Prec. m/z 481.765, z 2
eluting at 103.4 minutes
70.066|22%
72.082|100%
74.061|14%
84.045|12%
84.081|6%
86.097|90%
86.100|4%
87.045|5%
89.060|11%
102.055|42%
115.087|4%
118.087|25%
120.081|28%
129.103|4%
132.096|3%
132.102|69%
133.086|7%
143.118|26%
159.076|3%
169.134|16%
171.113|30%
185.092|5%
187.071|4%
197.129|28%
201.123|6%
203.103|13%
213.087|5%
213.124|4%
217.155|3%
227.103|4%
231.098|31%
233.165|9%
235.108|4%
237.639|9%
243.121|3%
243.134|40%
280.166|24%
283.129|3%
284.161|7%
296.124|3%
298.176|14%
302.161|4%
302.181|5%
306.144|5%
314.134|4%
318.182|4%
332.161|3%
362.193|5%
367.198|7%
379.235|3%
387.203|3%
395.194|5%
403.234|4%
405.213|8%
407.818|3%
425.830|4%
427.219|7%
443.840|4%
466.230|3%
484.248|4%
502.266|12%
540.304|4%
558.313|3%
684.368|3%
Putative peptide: VAFSPVTEL - secure
PTMs: none; Theoretical neutral mass: 961.5120 Da; Backbone bonds with an ion: 6 of 8; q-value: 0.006
Peak labels: 70.066 (imm(P)), 72.082 (imm(V)), 74.061 (imm(T)), 84.045 (imm(E-H2O)), 86.097 (imm(L/I)), 102.055 (imm(E)), 120.081 (imm(F)), 132.102 (y1), 143.118 (a2), 169.134 (internal PV-CO), 171.113 (b2), 185.092 (internal SP), 197.129 (internal PV), 201.123 (internal VT), 203.103 (internal TE-CO), 213.087 (internal TE-H2O), 231.098 (internal TE), 235.108 (internal FS), 243.134 (y2-H2O), 280.166 (internal PVT-H2O), 284.161 (internal SPV), 298.176 (internal PVT), 306.144 (internal AFS), 318.182 (b3), 332.161 (internal FSP), 362.193 (y3), 387.203 (b4-H2O), 405.213 (b4), 427.219 (internal PVTE), 502.266 (b5), 540.304 (y5-H2O), 558.313 (y5), 684.368 (b7-H2O)

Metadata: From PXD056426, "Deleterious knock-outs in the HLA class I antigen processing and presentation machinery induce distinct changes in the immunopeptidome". Sample organism: Homo sapiens. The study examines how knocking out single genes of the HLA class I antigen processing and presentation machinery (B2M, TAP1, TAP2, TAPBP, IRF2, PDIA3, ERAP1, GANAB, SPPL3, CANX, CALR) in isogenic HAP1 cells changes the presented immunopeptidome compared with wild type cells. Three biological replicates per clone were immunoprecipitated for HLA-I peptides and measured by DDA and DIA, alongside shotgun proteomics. Experimental condition: strain: HAP1; material: cultured cells; extract: HLA class I immunopeptides (W6/32 immunoprecipitation). Protease digestion: not performed. Mass spectrometer: Q Exactive HF. Fragmentation method: HCD.